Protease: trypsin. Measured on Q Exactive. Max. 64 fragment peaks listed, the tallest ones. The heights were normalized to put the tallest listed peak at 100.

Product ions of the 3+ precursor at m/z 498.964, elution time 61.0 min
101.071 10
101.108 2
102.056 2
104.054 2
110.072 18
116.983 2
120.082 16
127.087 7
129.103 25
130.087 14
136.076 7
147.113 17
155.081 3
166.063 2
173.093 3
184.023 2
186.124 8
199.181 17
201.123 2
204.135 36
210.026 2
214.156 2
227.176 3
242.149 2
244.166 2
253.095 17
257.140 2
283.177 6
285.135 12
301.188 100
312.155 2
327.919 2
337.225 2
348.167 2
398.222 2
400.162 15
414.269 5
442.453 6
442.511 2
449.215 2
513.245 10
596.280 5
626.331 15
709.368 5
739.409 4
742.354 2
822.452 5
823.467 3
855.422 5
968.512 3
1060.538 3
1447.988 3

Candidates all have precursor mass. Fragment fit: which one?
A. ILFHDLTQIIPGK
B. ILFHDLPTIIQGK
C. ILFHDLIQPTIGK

A
Matched b and y ions stand at 7 for A, 5 for B and 5 for C.

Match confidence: secure, 99%
Peak assignments: 301.188: y3, 204.135: y2, 129.103: y1-H2O, 110.072: Imm-H, 147.113: y1, 253.095: internal-HD, 199.181: a2, 120.082: Imm-F, 400.162: internal-FHD, 626.331: b5, 130.087: y1-NH3, 285.135: internal-FH, 513.245: internal-LFHD, 101.071: Imm-Q, 186.124: y2-H2O, 127.087: internal-PG-CO, 283.177: y3-H2O, 414.269: y4, 822.452: b7-H2O, 739.409: b6, 227.176: b2, 155.081: internal-PG, 257.140: internal-FH-CO, 398.222: internal-LFH, 242.149: internal-QI, 101.108: Imm-K, 214.156: internal-QI-CO